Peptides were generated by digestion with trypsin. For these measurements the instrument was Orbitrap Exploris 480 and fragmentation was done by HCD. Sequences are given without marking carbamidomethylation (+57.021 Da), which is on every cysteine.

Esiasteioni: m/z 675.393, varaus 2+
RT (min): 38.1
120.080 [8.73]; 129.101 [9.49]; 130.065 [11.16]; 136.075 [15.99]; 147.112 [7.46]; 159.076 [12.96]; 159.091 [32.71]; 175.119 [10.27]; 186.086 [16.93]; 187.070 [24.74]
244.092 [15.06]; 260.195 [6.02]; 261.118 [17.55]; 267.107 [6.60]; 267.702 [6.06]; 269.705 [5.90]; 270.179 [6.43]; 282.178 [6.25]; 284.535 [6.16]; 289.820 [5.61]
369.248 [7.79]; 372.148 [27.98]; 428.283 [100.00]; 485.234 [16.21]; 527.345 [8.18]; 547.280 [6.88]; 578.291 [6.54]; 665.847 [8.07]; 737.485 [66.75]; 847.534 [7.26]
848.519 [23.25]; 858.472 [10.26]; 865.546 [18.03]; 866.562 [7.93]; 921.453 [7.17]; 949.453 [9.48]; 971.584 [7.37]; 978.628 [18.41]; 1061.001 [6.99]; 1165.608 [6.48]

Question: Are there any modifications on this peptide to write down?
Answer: No, nothing to report.

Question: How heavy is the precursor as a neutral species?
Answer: 1348.771 Da. Working: subtract the proton mass 1.00728 from the m/z, then multiply by 2.

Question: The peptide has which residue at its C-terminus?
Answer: K, lysine.

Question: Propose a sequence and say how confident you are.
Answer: DAGQIQPLVPALK [99%]

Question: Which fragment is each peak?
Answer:
129.101	y1-H2O
147.112	y1
159.076	a2
186.086	int GQ
187.070	b2
244.092	b3
260.195	y2
282.178	int PAL
369.248	y7(2+)
372.148	b4
428.283	y4
485.234	b5
527.345	y5
737.485	y7
848.519	y8-NH3
865.546	y8
978.628	y9

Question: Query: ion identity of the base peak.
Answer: The ion observed at m/z 428.283 is y4. It represents the last 4 residues (PALK), charge 1+.

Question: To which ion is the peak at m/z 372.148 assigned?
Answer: m/z 372.148 = b4; the first 4 residues (DAGQ), charge 1+.